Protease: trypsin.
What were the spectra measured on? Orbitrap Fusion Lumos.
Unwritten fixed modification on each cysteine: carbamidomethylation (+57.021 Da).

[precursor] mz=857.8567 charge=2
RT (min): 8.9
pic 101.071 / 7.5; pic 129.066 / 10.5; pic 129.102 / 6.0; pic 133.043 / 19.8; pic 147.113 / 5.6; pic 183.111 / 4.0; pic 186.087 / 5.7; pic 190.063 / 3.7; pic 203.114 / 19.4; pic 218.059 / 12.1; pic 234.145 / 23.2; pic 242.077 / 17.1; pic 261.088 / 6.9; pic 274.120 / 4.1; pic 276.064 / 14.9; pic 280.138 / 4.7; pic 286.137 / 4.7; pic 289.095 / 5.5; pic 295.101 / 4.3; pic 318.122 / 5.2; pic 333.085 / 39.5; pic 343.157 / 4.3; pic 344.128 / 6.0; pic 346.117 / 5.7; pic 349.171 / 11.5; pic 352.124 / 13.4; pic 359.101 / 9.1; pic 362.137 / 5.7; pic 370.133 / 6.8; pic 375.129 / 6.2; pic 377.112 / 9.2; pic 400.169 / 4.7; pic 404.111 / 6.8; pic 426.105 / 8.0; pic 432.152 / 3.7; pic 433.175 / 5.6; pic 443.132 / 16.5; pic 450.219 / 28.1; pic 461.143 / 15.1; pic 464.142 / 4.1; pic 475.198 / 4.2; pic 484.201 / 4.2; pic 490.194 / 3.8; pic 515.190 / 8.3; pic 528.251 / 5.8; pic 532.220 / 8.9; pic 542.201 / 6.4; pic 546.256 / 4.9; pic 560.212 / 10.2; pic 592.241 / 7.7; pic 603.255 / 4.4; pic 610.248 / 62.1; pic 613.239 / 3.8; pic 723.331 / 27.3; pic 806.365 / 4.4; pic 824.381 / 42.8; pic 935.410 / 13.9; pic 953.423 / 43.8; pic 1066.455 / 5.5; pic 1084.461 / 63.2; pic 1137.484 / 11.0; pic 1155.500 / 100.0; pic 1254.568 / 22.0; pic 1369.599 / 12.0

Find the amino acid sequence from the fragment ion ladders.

For the precursor at m/z 857.8567 in charge state 2+, the neutral mass is 1713.699 Da.

With water plus a proton (19.018) as the starting point, the y ladder from the C-terminus reads:
y1 147.113: +128.095 = K
y2 234.145: +87.032 = S
y3 349.171: +115.026 = D
y4 450.219: +101.048 = T
y5 610.248: +160.029 = C(+57.02)
y6 723.331: +113.083 = L/I
y7 824.381: +101.050 = T
y8 953.423: +129.042 = E
y9 1084.461: +131.038 = M
y10 1155.500: +71.039 = A
y11 1254.568: +99.068 = V
y12 1369.599: +115.031 = D
The gap from the last y ion to the whole peptide (MH+) is 345.11, which corresponds to a gap that this step does not resolve

b series (read from the N-terminus; start 1.007, a proton):
b? 129.066: +128.059 = a gap that could be Q, or A + G
b? 186.087: +57.021 = G
b? 346.117: +160.030 = C(+57.02)
b? 461.143: +115.026 = D
b? 560.212: +99.069 = V

The steps fix <128.059>GCDVAMETLCTDSK, where a mass stands for residues that they leave open. L = Leu or Ile.

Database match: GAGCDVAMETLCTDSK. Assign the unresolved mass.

The gap of 128.059 is GA, calculated 128.059.
Whole peptide: calculated 1713.701 Da, measured 1713.699.

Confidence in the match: confident
Identified fragments: y10 at 1155.500, y9 at 1084.461, y5 at 610.248, y8 at 953.423, y7 at 824.381, int GCD at 333.085, y4 at 450.219, y6 at 723.331, y2 at 234.145, y11 at 1254.568, Imm-C(cam) at 133.043, b5-H2O at 443.132, b5 at 461.143, int CD at 276.064, y8-H2O at 935.410, int GC at 218.059, y12 at 1369.599, y3 at 349.171, y10-H2O at 1137.484, b2 at 129.066, b6 at 560.212, int CTD at 377.112, int CTD-H2O at 359.101, a6 at 532.220, y5-H2O at 592.241, a2 at 101.071, int ME at 261.088, b6-H2O at 542.201, y1-H2O at 129.102, int MET-H2O at 344.128, b4 at 346.117, b3 at 186.087, int MET at 362.137, y1 at 147.113, int AMET at 433.175, y9-H2O at 1066.455, int AGC at 289.095, a4 at 318.122, int DVA at 286.137, y7-H2O at 806.365, int LC at 274.120, int CTDS at 464.142, int LCTD at 490.194, b7-H2O at 613.239, int GCDV at 432.152, int GC-CO at 190.063